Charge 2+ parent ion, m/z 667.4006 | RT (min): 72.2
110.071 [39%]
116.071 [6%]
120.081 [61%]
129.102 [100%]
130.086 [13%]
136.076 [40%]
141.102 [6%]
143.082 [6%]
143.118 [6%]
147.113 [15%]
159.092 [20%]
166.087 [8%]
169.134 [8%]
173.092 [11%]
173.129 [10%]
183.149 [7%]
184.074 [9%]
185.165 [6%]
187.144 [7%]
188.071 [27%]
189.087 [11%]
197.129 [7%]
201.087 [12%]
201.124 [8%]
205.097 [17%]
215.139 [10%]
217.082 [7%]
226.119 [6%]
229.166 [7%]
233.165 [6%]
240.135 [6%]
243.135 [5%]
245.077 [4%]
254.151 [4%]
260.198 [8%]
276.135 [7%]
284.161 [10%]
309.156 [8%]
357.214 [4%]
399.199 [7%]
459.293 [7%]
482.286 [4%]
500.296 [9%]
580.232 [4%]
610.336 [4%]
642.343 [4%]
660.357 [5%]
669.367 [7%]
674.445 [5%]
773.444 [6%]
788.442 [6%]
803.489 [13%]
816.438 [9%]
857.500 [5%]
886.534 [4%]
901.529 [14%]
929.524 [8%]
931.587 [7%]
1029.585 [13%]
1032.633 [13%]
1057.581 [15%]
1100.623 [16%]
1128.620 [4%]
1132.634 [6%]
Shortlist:
1) STLTKELSTLLK: 99%
Mods: none
Formula: C59H108N14O20
Monoisotopic mass: 1332.7864 Da
Precursor error: +0.2 ppm
Intensity explained: 30%
Backbone bonds with an ion: 8 of 11
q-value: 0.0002
Protein: Arf-GAP with SH3 domain, ANK repeat and PH domain-containing protein 1 (ASAP1, Q9ULH1)
Position in protein: 122-133
Organism: Homo sapiens
Peak annotations: y1 +K at 147.113, y2 +L at 260.198, y6 at 674.445, y7 +E at 803.489, y8 +K at 931.587, y9 +T at 1032.633, b2 +ST at 189.087, b6 at 660.357, b7 +L at 773.444, y1-H2O at 129.102, y1-NH3 at 130.086, b3-H2O at 284.161, b6-H2O at 642.343, b10-NH3 at 1057.581

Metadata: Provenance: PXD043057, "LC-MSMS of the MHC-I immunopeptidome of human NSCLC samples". The sample was sourced from Homo sapiens. Experimental condition: material: lung tumor tissue; clinical group: non-small cell lung carcinoma; extract: MHC class I immunoprecipitation (W6/32), eluted peptides. No protease step here; the peptides were measured undigested. The instrument used was orbitrap.